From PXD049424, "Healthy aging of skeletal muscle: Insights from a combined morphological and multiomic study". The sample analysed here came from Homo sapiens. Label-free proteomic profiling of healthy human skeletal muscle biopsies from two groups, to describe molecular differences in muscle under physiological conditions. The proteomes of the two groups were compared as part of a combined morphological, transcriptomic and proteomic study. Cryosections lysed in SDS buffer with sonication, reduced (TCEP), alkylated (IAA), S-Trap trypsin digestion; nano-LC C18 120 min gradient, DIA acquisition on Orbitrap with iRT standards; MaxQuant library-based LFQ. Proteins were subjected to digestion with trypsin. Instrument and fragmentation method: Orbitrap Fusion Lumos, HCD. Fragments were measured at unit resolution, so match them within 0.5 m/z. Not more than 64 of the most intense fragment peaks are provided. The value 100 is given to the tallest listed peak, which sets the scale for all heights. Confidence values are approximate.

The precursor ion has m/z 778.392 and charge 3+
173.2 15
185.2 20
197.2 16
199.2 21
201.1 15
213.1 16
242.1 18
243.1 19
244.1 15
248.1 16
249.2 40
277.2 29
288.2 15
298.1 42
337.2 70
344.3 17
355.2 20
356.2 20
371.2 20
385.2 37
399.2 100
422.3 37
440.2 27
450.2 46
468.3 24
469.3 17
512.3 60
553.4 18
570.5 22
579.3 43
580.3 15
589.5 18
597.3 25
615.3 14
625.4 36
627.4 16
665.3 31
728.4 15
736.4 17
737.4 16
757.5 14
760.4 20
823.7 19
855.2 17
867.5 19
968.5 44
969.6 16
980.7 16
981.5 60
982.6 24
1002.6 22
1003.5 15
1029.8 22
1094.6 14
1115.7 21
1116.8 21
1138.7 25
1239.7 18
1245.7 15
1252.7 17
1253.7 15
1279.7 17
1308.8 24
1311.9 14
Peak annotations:
298.1	y2 +C[Trioxidation]K
399.2	y3 +T
512.3	y4 +I
625.4	y5 +L
867.5	y7 +NQ
968.5	y8 +T
1138.7	y10 +GI
1239.7	y11 +T
355.2	b3 +EPQ
468.3	b4 +I
597.3	b5 +E
981.5	b9
1252.7	b12 +LTG
855.2	b16(2+)
736.4	y6-17
337.2	b3-18
450.2	b4-18
579.3	b5-18
589.5	b11-18(2+)
199.2	a2
969.6	y8 M+1
982.6	b9 M+1
1253.7	b12 M+1
Best match: EPQIEPTADLTGITNQLITC[Trioxidation]K [0.90]
PTMs: trioxidation on C20 | Calculated monoisotopic mass: 2332.1468 Da | Cleavages seen: 13 of 20 | Protein match: Titin (TTN, Q8WZ42) | Position in protein: 29567-29587 | Precursor neutral mass: 2332.154 Da